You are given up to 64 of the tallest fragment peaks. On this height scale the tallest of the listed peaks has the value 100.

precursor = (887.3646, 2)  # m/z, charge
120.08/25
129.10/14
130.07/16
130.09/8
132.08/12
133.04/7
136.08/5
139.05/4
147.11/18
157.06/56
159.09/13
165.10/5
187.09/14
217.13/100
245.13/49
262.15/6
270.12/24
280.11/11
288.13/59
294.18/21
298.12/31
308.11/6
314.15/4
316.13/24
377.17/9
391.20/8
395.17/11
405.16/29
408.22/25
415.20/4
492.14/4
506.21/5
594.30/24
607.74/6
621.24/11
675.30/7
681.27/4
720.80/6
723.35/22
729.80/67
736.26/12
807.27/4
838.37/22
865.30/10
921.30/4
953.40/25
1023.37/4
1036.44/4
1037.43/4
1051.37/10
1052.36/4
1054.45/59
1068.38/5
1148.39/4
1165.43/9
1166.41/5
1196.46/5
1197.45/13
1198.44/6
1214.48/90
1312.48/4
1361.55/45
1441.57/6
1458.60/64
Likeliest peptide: EWPFC(cam)TDDEWNFK
Confidence: confident, 99%
PTMs: carbamidomethylation on C5; Source protein: Fibrinogen C-terminal domain-containing protein (fga, A0A8C4DM08); Protein positions: 45-57; Precursor neutral mass: 1772.715 Da; Residues whose order the peaks leave open: E1-W2
Fragment annotation:
120.08/25 = F immonium
129.10/14 = y1-H2O
130.07/16 = ?
130.09/8 = y1-NH3
132.08/12 = ?
133.04/7 = C(cam) immonium
136.08/5 = ?
139.05/4 = ?
147.11/18 = y1
157.06/56 = ?
159.09/13 = W immonium
165.10/5 = ?
187.09/14 = ?
217.13/100 = PF-CO internal
245.13/49 = PF internal
262.15/6 = ?
270.12/24 = ?
280.11/11 = ?
288.13/59 = a2
294.18/21 = y2
298.12/31 = b2-H2O
308.11/6 = FC(cam) internal
314.15/4 = ?
316.13/24 = b2
377.17/9 = ?
391.20/8 = y3-NH3
395.17/11 = b3-H2O
405.16/29 = PFC(cam) internal
408.22/25 = y3
415.20/4 = ?
492.14/4 = C(cam)TDD internal
506.21/5 = PFC(cam)T internal
594.30/24 = y4
607.74/6 = y9^2
621.24/11 = PFC(cam)TD internal
675.30/7 = ?
681.27/4 = y10^2
720.80/6 = y11-H2O^2
723.35/22 = y5
729.80/67 = y11^2
736.26/12 = PFC(cam)TDD internal
807.27/4 = ?
838.37/22 = y6
865.30/10 = ?
921.30/4 = ?
953.40/25 = y7
1023.37/4 = ?
1036.44/4 = y8-H2O
1037.43/4 = y8-H2O+i
1051.37/10 = b8
1052.36/4 = ?
1054.45/59 = y8
1068.38/5 = ?
1148.39/4 = ?
1165.43/9 = ?
1166.41/5 = ?
1196.46/5 = y9-H2O
1197.45/13 = y9-NH3
1198.44/6 = ?
1214.48/90 = y9
1312.48/4 = ?
1361.55/45 = y10
1441.57/6 = y11-NH3
1458.60/64 = y11

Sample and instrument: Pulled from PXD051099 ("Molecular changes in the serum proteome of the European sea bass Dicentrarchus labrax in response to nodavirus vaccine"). The sample material stems from Dicentrarchus labrax. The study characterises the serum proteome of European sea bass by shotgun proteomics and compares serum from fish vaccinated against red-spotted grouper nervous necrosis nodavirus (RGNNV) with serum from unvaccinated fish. Sample conditions: material: blood serum. The protein sample was treated with trypsin for digestion. Instrument: Orbitrap Exploris 480.